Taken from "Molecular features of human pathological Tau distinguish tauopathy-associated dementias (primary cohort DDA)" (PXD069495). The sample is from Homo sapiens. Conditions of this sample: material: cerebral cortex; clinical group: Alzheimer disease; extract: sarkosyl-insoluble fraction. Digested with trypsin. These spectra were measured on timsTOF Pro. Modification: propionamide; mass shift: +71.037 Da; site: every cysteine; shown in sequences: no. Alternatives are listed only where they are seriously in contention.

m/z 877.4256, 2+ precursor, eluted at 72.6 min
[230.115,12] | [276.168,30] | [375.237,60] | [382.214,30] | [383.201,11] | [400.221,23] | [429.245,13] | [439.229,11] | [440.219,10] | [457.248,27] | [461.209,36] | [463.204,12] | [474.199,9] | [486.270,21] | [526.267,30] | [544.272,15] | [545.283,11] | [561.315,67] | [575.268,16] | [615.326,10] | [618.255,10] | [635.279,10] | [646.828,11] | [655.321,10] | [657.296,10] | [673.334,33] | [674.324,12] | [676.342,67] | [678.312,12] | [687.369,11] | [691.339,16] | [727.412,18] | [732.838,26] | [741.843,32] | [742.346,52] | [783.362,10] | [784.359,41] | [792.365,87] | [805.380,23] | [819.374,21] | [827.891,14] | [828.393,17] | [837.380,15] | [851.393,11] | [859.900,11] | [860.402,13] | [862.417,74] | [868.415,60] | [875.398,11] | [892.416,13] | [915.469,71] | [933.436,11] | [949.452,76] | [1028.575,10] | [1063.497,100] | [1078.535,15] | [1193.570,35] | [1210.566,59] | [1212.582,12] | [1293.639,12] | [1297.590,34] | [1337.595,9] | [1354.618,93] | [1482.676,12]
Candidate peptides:
1) VATQGSFNSWDWVTR (99%)
Elemental formula: C79H112N22O24; Theoretical neutral mass: 1752.8220 Da; Precursor mass error: +8.4 ppm; Matched intensity: 71%; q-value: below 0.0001; Protein match: Contactin-associated protein 1 (CNTNAP1, P78357); Position in protein: 85-99; Observed mass: 1752.837 Da; Cleavage: one end was not made by the enzyme
Peaks accounted for: int TQ at 230.115 | y2 at 276.168 | y3 at 375.237 | b4-H2O at 382.214 | b4 at 400.221 | b5-H2O at 439.229 | b5-NH3 at 440.219 | b6-H2O at 526.267 | b6 at 544.272 | y4 at 561.315 | b7-H2O at 673.334 | b7-NH3 at 674.324 | y5 at 676.342 | b7 at 691.339 | y12-H2O++ at 732.838 | y12++ at 741.843 | y12++ M+1 at 742.346 | y13-H2O++ at 783.362 | y13++ at 792.365 | b8 at 805.380 | y14-NH3++ at 819.374 | y14++ at 827.891 | y14++ M+1 at 828.393 | y6 at 862.417 | prec-H2O++ at 868.415 | b9-NH3 at 875.398 | b9 at 892.416 | y7 at 949.452 | y8 at 1063.497 | y9 at 1210.566 | y10 at 1297.590 | y11-NH3 at 1337.595 | y11 at 1354.618 | y12 at 1482.676